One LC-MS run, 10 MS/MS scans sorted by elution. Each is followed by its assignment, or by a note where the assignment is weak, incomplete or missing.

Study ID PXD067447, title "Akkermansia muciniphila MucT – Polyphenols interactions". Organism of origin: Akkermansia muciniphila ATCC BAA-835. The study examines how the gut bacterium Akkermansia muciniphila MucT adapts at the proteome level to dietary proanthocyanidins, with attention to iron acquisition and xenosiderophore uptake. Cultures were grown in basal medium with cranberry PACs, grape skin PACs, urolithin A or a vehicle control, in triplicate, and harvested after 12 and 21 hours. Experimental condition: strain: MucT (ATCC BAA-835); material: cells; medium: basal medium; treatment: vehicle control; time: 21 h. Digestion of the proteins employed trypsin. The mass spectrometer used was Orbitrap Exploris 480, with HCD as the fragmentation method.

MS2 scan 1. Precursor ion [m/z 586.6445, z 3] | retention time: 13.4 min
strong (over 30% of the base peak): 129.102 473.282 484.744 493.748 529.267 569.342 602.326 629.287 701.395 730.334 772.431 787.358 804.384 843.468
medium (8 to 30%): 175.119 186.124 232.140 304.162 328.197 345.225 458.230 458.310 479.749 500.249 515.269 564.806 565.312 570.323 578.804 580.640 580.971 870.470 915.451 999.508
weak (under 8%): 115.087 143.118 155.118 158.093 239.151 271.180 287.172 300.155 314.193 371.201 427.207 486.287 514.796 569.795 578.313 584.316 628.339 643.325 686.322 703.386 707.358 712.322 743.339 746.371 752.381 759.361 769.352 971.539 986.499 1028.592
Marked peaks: 175.119 -> y1 | 232.140 -> y2 | 345.225 -> y3 | 473.282 -> y4 | 602.326 -> y5 | 701.395 -> y6 | 772.431 -> y7 | 843.468 -> y8 | 486.287 -> y9++ | 1028.592 -> y10 | 514.796 -> y10++ | 371.201 -> b3 | 500.249 -> b4 | 629.287 -> b5 | 730.334 -> b6 | 787.358 -> b7 | 915.451 -> b8 | 458.230 -> b8++ | 986.499 -> b9 | 493.748 -> b9++ | 529.267 -> b10++ | 578.804 -> b11++ | 643.325 -> b12++ | 707.358 -> b13++ | 158.093 -> y1-NH3 | 328.197 -> y3-NH3 | 584.316 -> y5-H2O | 239.151 -> b2-NH3 | 712.322 -> b6-H2O | 769.352 -> b7-H2O | 484.744 -> b9-H2O++ | 569.795 -> b11-H2O++ | 759.361 -> a7 | 580.640 -> prec-H2O+++ | 580.971 -> prec-NH3+++ | 186.124 -> GK internal | 287.172 -> TGK internal | 300.155 -> AVE internal
Likeliest peptide: VRDEETGKAAVEQIGR (confident)
Protein's organism: Akkermansia muciniphila | Precursor neutral mass: 1756.912 Da | Order not fixed by the main ion series: V1-D3
Apparently also in the isolation window: GLTRAELEER (2+, m/z 587.32): 304.162 -> y2 | 628.339 -> b6 | 746.371 -> y6 | 870.470 -> b8 | 999.508 -> b9

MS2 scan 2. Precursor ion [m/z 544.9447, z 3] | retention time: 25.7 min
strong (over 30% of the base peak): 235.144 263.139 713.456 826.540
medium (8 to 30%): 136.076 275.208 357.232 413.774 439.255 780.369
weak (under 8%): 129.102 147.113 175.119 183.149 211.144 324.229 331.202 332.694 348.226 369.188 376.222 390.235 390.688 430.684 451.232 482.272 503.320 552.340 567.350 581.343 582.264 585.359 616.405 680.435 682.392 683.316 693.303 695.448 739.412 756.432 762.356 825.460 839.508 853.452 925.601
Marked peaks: 175.119 -> y1 | 451.232 -> y3 | 582.264 -> y4 | 683.316 -> y5 | 780.369 -> y6 | 390.688 -> y6++ | 369.188 -> b3 | 482.272 -> b4 | 581.343 -> b5 | 682.392 -> b6 | 739.412 -> b7 | 853.452 -> b8 | 762.356 -> y6-H2O | 332.694 -> b6-H2O++ | 825.460 -> a8
Likeliest peptide: RPDLVTGNPTMFER (probable)
Protein's organism: Akkermansia muciniphila | Precursor neutral mass: 1631.812 Da | Order not fixed by the main ion series: R1-D3, F12-E13
Apparently also in the isolation window: YVIPIIDKK (2+, m/z 544.84): 147.113 -> y1 | 263.139 -> b2 | 275.208 -> y2 | 376.222 -> b3 | 390.235 -> y3 | 503.320 -> y4 | 616.405 -> y5 | 713.456 -> y6 | 826.540 -> y7 | 925.601 -> y8

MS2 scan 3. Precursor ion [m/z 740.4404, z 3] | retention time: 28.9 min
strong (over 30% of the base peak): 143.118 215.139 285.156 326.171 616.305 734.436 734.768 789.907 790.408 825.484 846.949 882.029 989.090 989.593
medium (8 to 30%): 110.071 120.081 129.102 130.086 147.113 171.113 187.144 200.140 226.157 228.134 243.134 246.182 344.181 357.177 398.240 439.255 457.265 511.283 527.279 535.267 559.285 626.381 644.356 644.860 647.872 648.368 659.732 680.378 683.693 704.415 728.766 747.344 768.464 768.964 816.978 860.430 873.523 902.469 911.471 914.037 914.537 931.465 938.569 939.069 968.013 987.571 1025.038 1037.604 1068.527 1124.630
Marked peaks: 147.113 -> y1 | 246.182 -> y2 | 987.571 -> y9 | 1124.630 -> y10 | 647.872 -> y12++ | 704.415 -> y13++ | 768.464 -> y14++ | 825.484 -> y15++ | 882.029 -> y16++ | 938.569 -> y17++ | 989.090 -> y18++ | 659.732 -> y18+++ | 243.134 -> b2 | 344.181 -> b3 | 457.265 -> b4 | 914.037 -> b17++ | 129.102 -> y1-H2O | 130.086 -> y1-NH3 | 816.978 -> y15-NH3++ | 326.171 -> b3-H2O | 439.255 -> b4-H2O | 215.139 -> a2 | 734.436 -> prec-H2O+++ | 734.768 -> prec-NH3+++ | 143.118 -> LG-CO internal | 171.113 -> LG internal | 200.140 -> IN-CO internal | 228.134 -> IN internal | 110.071 -> imm(H) | 120.081 -> imm(F) | 648.368 -> y12++ isotope | 768.964 -> y14++ isotope | 914.537 -> b17++ isotope | 939.069 -> y17++ isotope | 989.593 -> y18++ isotope
Likeliest peptide: ELTIINKLGIHARPAAQFVK (confident)
Protein's organism: Akkermansia muciniphila | Precursor neutral mass: 2218.299 Da | Order not fixed by the main ion series: E1-L2, G9-I10, A12-Q17

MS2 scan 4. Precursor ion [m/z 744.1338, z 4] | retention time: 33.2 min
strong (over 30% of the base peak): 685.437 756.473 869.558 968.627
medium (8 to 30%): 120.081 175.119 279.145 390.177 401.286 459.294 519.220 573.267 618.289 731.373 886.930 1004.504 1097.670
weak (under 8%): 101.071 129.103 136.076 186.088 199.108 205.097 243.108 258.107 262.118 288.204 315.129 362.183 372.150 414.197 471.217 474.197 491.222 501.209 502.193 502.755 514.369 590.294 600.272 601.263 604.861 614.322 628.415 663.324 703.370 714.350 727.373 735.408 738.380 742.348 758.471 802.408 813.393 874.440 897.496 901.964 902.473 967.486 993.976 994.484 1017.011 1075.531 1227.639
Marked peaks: 175.119 -> y1 | 742.348 -> y5 | 813.393 -> y6 | 703.370 -> b13++ | 727.373 -> b7-H2O | 901.964 -> b18-H2O++ | 902.473 -> b18-NH3++ | 101.071 -> imm(Q) | 120.081 -> imm(F) | 136.076 -> imm(Y)
Likeliest peptide: SASELRTLFTKNGGSIGTPGSVAYQFER (possible)
Precursor neutral mass: 2972.506 Da
Apparently also in the isolation window: FGGQEVIAGNIIIR (2+, m/z 743.92): 205.097 -> b2 | 262.118 -> b3 | 288.204 -> y2 | 390.177 -> b4 | 401.286 -> y3 | 514.369 -> y4 | 519.220 -> b5 | 618.289 -> b6 | 628.415 -> y5 | 685.437 -> y6 | 731.373 -> b7 | 756.473 -> y7 | 802.408 -> b8 | 869.558 -> y8 | 968.627 -> y9 | 1097.670 -> y10

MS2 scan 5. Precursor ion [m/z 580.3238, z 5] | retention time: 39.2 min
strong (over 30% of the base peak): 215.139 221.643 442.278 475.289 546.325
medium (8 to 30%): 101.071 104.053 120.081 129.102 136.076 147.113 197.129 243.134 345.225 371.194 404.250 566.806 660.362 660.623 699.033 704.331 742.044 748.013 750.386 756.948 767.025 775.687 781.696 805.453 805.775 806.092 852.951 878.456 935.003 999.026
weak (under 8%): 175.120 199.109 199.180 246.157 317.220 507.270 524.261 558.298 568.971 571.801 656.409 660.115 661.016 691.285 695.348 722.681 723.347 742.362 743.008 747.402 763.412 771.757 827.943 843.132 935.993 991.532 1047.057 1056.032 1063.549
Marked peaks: 147.113 -> y1 | 317.220 -> y3 | 404.250 -> y4 | 475.289 -> y5 | 546.325 -> y6 | 771.757 -> y21+++ | 805.453 -> y22+++ | 843.132 -> y23+++ | 243.134 -> b2 | 371.194 -> b3 | 129.102 -> y1-H2O | 215.139 -> a2 | 101.071 -> imm(Q)
Likeliest peptide: LEQLTEDLLDRTRKPVLDCIAASGLK (probable)
Protein's organism: Akkermansia muciniphila | Precursor neutral mass: 2896.583 Da | Order not fixed by the main ion series: L1-E2, E6-I20, G24-L25

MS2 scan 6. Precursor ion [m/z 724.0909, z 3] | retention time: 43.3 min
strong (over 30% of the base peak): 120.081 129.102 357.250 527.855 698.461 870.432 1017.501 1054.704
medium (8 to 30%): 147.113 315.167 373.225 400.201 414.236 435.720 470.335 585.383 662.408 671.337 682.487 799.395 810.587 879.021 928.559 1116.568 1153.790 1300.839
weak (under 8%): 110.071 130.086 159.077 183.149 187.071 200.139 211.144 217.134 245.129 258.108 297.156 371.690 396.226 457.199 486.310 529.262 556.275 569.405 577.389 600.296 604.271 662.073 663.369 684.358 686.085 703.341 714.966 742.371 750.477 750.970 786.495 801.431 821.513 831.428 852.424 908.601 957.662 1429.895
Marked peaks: 147.113 -> y1 | 357.250 -> y3 | 470.335 -> y4 | 569.405 -> y5 | 682.487 -> y6 | 810.587 -> y7 | 1054.704 -> y9 | 527.855 -> y9++ | 577.389 -> y10++ | 1300.839 -> y11 | 750.477 -> y14++ | 821.513 -> y16++ | 879.021 -> y17++ | 928.559 -> y18++ | 662.073 -> y19+++ | 187.071 -> b2 | 315.167 -> b3 | 414.236 -> b4 | 529.262 -> b5 | 600.296 -> b6 | 671.337 -> b7 | 742.371 -> b8 | 371.690 -> b8++ | 799.395 -> b9 | 400.201 -> b9++ | 870.432 -> b10 | 435.720 -> b10++ | 1017.501 -> b11 | 1116.568 -> b12 | 801.431 -> b16++ | 129.102 -> y1-H2O | 130.086 -> y1-NH3 | 297.156 -> b3-H2O | 396.226 -> b4-H2O | 852.424 -> b10-H2O | 159.077 -> a2 | 183.149 -> LP-CO internal | 200.139 -> AK internal | 211.144 -> LP internal | 217.134 -> PF-CO internal | 245.129 -> PF internal | 258.108 -> DAA internal | 373.225 -> PFK internal | 486.310 -> PFKL internal | 698.461 -> PFKLVL internal | 120.081 -> imm(F) | 662.408 -> y19+++ isotope
Likeliest peptide: DAKVDAAAGAFVPFKLVLPLK (confident)
Protein's organism: Akkermansia muciniphila | Precursor neutral mass: 2169.251 Da | Order not fixed by the main ion series: D1-A2, P13-F14, P19-L20

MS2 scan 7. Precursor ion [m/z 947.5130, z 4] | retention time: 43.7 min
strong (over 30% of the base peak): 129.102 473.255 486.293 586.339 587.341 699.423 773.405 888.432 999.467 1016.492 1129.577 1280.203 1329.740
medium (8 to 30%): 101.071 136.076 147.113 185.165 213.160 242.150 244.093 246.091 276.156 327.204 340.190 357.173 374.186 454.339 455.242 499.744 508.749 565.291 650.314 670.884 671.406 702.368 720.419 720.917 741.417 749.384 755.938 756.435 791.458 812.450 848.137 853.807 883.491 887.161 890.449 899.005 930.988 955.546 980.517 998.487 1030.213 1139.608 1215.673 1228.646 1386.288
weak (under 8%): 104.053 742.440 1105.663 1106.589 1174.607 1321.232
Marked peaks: 147.113 -> y1 | 276.156 -> y2 | 486.293 -> y4 | 587.341 -> y5 | 702.368 -> y6 | 773.405 -> y7 | 888.432 -> y8 | 1016.492 -> y9 | 508.749 -> y9++ | 1129.577 -> y10 | 565.291 -> y10++ | 1228.646 -> y11 | 1174.607 -> y22++ | 1030.213 -> y29+++ | 246.091 -> b2 | 374.186 -> b3 | 473.255 -> b4 | 586.339 -> b5 | 699.423 -> b6 | 670.884 -> b12++ | 720.419 -> b13++ | 755.938 -> b14++ | 791.458 -> b15++ | 899.005 -> b17++ | 955.546 -> b18++ | 756.435 -> b22+++ | 1215.673 -> b23++ | 1280.203 -> b24++ | 853.807 -> b24+++ | 1329.740 -> b25++ | 129.102 -> y1-H2O | 998.487 -> y9-H2O | 999.467 -> y9-NH3 | 499.744 -> y9-H2O++ | 455.242 -> b4-H2O | 185.165 -> VL-CO internal | 213.160 -> VL internal | 242.150 -> IQ internal | 244.093 -> QD internal | 327.204 -> PTK internal | 340.190 -> PLE internal | 454.339 -> KVLI internal | 101.071 -> imm(Q) | 104.053 -> imm(M) | 136.076 -> imm(Y) | 720.917 -> b13++ isotope
Likeliest peptide: MNKVLIPTKLSDVAANTLKTAGYEVIQDADTPLEK (confident)
Protein's organism: Akkermansia muciniphila | Precursor neutral mass: 3786.023 Da | Order not fixed by the main ion series: M1-N2, P7-D12, N16-T17, K19-G22, P32-L33

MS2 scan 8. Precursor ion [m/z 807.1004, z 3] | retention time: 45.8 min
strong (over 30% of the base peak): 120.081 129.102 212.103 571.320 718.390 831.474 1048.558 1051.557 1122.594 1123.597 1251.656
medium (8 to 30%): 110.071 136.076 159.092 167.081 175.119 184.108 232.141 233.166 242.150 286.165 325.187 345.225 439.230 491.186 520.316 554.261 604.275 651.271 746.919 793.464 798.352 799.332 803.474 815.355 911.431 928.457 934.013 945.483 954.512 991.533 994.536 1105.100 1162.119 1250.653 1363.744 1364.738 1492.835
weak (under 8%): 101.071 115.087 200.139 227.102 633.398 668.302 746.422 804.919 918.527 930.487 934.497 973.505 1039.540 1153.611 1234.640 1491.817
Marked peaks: 175.119 -> y1 | 232.141 -> y2 | 345.225 -> y3 | 571.320 -> y5 | 286.165 -> y5++ | 718.390 -> y6 | 831.474 -> y7 | 994.536 -> y8 | 1051.557 -> y9 | 1122.594 -> y10 | 1250.653 -> y11 | 1363.744 -> y12 | 746.422 -> y13++ | 212.103 -> b2 | 325.187 -> b3 | 439.230 -> b4 | 554.261 -> b5 | 668.302 -> b6 | 928.457 -> b8 | 973.505 -> b17++ | 651.271 -> b6-NH3 | 911.431 -> b8-NH3 | 184.108 -> a2 | 227.102 -> PE internal | 242.150 -> LQ internal | 491.186 -> NDNF internal | 101.071 -> imm(Q) | 120.081 -> imm(F) | 136.076 -> imm(Y) | 1123.597 -> y10 isotope | 1251.656 -> y11 isotope | 1364.738 -> y12 isotope
Likeliest peptide: PNINDNFLKLQAGYLFPEIGR (confident)
Protein's organism: Akkermansia muciniphila | Precursor neutral mass: 2418.279 Da | Order not fixed by the main ion series: P1-N2, F7-L8

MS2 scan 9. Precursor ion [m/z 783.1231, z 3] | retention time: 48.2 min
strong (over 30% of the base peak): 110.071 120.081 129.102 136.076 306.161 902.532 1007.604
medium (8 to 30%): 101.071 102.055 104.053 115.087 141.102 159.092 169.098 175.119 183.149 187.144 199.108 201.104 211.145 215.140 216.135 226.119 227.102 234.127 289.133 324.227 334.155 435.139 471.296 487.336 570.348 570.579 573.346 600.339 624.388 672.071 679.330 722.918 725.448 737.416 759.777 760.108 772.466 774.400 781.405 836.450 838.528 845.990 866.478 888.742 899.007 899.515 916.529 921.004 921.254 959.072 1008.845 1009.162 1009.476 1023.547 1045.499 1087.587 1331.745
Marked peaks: 573.346 -> y11++ | 1331.745 -> y13 | 722.918 -> y14++ | 772.466 -> y15++ | 845.990 -> y16++ | 902.532 -> y17++ | 959.072 -> y18++ | 1007.604 -> y19++ | 672.071 -> y19+++ | 334.155 -> b2 | 129.102 -> y1-H2O | 471.296 -> y5-H2O | 306.161 -> a2 | 324.227 -> PLL internal | 102.055 -> imm(E) | 120.081 -> imm(F) | 159.092 -> imm(W)
Likeliest peptide: WFPLLFVLADGKEKTITGIAK (probable)
Protein's organism: Akkermansia muciniphila | Precursor neutral mass: 2346.347 Da | Order not fixed by the main ion series: W1-F2, A9-D10, G11-K21

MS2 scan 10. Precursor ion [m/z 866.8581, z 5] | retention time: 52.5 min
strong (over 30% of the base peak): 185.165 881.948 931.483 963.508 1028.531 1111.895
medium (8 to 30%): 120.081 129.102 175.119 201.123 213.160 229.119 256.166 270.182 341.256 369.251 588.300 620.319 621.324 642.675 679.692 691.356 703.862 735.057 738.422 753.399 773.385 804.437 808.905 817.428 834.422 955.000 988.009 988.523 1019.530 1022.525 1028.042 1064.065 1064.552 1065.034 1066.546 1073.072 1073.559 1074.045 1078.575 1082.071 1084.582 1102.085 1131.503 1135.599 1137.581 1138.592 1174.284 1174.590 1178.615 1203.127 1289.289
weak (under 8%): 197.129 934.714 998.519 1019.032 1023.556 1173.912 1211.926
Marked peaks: 175.119 -> y1 | 738.422 -> y6 | 773.385 -> y13++ | 808.905 -> y14++ | 963.508 -> y17++ | 642.675 -> y17+++ | 1084.582 -> y19++ | 1178.615 -> y21++ | 703.862 -> b12++ | 753.399 -> b13++ | 817.428 -> b14++ | 881.948 -> b15++ | 588.300 -> b15+++ | 931.483 -> b16++ | 621.324 -> b16+++ | 1082.071 -> b19++ | 1203.127 -> b21++ | 955.000 -> y17-NH3++ | 1019.032 -> y18-H2O++ | 1022.525 -> b18-H2O++ | 1073.559 -> b19-NH3++ | 197.129 -> PV internal | 201.123 -> LS internal | 229.119 -> EV internal | 256.166 -> LAA internal | 120.081 -> imm(F) | 1019.530 -> y18-H2O++ isotope
Likeliest peptide: AKHSHEKEFIQAVQEVLSTIEPVLAANSKYEDHAILER (probable)
Protein's organism: Akkermansia muciniphila | Precursor neutral mass: 4329.254 Da | Order not fixed by the main ion series: A1-A12, S18-T19, I20-E21, P22-L24, A26-D32, H33-E37
Apparently also in the isolation window: IVGVVETNWPDEARSFAAADPLTDKIGQNVADFLAADMKR (5+, m/z 867.04): 213.160 -> b2 | 270.182 -> b3 | 369.251 -> b4 | 620.319 -> y5 | 691.356 -> y6 | 804.437 -> y7 | 1137.581 -> y10